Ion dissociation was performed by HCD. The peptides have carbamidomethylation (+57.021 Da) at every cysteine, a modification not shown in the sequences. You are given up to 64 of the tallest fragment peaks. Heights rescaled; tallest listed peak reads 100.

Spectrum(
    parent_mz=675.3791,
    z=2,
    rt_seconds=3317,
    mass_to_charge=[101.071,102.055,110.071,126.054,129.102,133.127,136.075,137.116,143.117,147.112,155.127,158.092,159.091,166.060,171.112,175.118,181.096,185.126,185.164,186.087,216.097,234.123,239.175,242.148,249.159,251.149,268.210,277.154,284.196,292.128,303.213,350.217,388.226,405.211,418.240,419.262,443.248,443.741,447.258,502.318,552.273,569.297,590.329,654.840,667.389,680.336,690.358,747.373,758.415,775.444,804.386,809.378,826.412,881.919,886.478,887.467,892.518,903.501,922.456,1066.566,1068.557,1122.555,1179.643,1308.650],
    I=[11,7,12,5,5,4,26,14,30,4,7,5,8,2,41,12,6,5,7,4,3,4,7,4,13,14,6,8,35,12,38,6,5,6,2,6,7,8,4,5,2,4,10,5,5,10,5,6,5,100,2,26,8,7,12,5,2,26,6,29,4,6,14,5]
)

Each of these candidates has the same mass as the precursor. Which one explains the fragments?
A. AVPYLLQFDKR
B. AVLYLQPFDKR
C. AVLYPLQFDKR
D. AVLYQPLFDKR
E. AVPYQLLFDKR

Best fit: D

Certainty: 99%
Ion assignments: [(101.071, "imm Q"), (136.075, "imm Y"), (143.117, "a2"), (158.092, "y1-17"), (171.112, "b2"), (175.118, "y1"), (249.159, "internal LY-28"), (277.154, "internal LY"), (284.196, "b3"), (292.128, "internal YQ"), (303.213, "y2"), (388.226, "y6^2"), (405.211, "internal LYQ"), (418.240, "y3"), (419.262, "a4"), (443.248, "y7-18^2"), (443.741, "y7-17^2"), (447.258, "b4"), (590.329, "y9^2"), (758.415, "y6-17"), (775.444, "y6"), (886.478, "y7-17"), (903.501, "y7"), (1066.566, "y8"), (1179.643, "y9")]